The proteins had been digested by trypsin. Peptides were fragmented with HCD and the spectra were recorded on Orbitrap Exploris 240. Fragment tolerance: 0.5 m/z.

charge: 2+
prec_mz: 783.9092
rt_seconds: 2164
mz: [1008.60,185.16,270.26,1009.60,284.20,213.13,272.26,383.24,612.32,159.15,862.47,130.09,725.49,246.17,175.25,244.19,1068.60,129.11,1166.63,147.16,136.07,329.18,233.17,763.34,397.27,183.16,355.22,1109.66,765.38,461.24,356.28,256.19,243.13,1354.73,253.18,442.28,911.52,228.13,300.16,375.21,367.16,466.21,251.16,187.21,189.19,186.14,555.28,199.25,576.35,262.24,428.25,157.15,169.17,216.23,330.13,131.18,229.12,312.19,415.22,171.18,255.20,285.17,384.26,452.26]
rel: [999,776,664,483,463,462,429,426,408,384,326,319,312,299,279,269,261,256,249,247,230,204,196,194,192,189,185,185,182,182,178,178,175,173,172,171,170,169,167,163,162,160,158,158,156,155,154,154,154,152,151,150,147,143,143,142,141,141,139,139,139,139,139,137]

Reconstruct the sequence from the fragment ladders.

The precursor m/z of 783.9092 at charge 2+ translates to a neutral mass of 1565.804 Da.

y ions in order from the C-terminus, measured from water plus a proton (19.018):
y1 147.16: +128.14 = K/Q
y2 246.17: +99.01 = V
y3 383.24: +137.07 = H
y5 555.28: +172.04 = a gap that could be A + T, or D + G
y6 612.32: +57.04 = G
y7 725.49: +113.17 = L/I
y8 911.52: +186.03 = W
y9 1008.60: +97.08 = P
y10 1109.66: +101.06 = T
y11 1166.63: +56.97 = G
y13 1354.73: +188.10 = a gap that could be G + M, or S + T
From the end of the y ladder to the whole peptide (MH+): 212.08 = a gap that could be D + P, or L/I + V

The b-ion series, read from the N-terminus, with a start of 1.007 (one proton):
b2 213.13: +212.12 = a gap that could be D + P, or L/I + V
b3 270.26: +57.13 = G

Across the two ladders, b 270.26 to the complement of y 1166.63: 130.93 = M

What the steps support is [212.12]GMGTPWLG[172.04]HV(K/Q); they leave the rest open. Read L as L or I.

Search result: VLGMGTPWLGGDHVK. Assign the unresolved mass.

VL weighs 212.152, for the gap of 212.12.
GD weighs 172.048, for the gap of 172.04.
Whole peptide: calculated 1565.802 Da, measured 1565.804.

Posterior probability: 0.99
Peaks accounted for: 129.11 (y1-H2O+), 130.09 (y1-NH3+), 147.16 (y1+), 159.15 (Imm-W), 185.16 (a2+), 213.13 (b2+), 228.13 (y2-H2O+), 246.17 (y2+), 270.26 (b3+), 383.24 (y3+), 384.26 (y3+ iso1), 555.28 (y5+), 612.32 (y6+), 725.49 (y7+), 911.52 (y8+), 1008.60 (y9+), 1009.60 (y9+ iso1), 1109.66 (y10+), 1166.63 (y11+), 1354.73 (y13+)